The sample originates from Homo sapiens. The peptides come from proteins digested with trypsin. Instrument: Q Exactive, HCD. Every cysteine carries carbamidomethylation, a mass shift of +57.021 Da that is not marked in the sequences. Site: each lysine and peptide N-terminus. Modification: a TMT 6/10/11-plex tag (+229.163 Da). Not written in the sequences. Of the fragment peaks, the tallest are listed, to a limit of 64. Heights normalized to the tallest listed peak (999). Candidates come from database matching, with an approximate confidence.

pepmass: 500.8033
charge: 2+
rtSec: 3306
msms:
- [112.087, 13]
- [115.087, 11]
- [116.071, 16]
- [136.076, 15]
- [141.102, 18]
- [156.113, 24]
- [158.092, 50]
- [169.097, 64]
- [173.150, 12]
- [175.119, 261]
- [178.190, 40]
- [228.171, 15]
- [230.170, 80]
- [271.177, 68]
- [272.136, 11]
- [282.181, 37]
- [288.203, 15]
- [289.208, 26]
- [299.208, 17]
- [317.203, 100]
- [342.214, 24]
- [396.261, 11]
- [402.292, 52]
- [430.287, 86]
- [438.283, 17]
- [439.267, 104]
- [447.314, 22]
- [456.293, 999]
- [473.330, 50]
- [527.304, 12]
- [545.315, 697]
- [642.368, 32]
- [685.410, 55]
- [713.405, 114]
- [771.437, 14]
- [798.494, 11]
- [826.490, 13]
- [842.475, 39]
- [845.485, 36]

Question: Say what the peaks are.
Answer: {"175.119": "y1 +R", "288.203": "y2 +L", "456.293": "y4 +PA", "317.203": "b1 +S", "430.287": "b2 +I", "545.315": "b3 +D", "642.368": "b4 +P", "713.405": "b5 +A", "826.490": "b6 +L", "158.092": "y1-NH3", "271.177": "y2-NH3", "342.214": "y3-NH3", "438.283": "y4-H2O", "439.267": "y4-NH3", "527.304": "b3-H2O", "289.208": "a1", "402.292": "a2", "685.410": "a5", "798.494": "a6", "141.102": "int. PA-CO", "169.097": "int. PA", "282.181": "int. PAL", "112.087": "R-NH3 immonium", "230.170": "whole tag"}

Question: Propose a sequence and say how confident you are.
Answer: SIDPALR
Match probability: 0.98
Lower-ranked matches: none in contention